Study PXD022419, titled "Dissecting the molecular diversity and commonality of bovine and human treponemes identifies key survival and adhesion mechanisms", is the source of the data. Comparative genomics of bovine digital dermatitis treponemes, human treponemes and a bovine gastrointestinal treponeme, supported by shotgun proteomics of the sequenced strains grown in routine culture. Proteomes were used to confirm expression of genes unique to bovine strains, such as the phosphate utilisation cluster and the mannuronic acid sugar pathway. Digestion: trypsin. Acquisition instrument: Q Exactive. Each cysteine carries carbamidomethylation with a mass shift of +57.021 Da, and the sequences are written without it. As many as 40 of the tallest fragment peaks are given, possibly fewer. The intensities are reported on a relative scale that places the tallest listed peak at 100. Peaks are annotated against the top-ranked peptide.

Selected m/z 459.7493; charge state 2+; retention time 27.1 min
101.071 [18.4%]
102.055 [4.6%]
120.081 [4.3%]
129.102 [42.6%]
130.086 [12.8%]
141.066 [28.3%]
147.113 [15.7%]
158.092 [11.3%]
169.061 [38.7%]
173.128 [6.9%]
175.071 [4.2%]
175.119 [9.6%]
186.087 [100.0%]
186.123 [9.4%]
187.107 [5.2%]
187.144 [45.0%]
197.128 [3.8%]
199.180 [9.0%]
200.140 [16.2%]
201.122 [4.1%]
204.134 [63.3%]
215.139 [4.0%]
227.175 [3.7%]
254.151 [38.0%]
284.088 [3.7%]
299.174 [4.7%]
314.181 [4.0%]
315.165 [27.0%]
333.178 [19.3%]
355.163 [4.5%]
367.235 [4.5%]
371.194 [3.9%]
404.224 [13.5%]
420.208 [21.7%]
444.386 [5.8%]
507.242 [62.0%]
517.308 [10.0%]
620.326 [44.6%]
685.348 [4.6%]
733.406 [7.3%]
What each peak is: imm E = 102.055 | y1-H2O = 129.102 | y1-NH3 = 130.086 | y1 = 147.113 | a2 = 158.092 | b2-NH3 = 169.061 | internal-LS-CO = 173.128 | internal-SS = 175.071 | b2 = 186.087 | y2-H2O = 186.123 | y2-NH3 = 187.107 | internal-IL-CO = 199.180 | internal-LS = 201.122 | y2 = 204.134 | internal-IL = 227.175 | b3 = 299.174 | y3-H2O = 315.165 | y3 = 333.178 | y4 = 420.208 | y5 = 507.242 | y6 = 620.326 | y7 = 733.406
Peptide candidates:
- ANILSSEGK	confident
Bond coverage: 7 of 8
Observed mass: 917.484 Da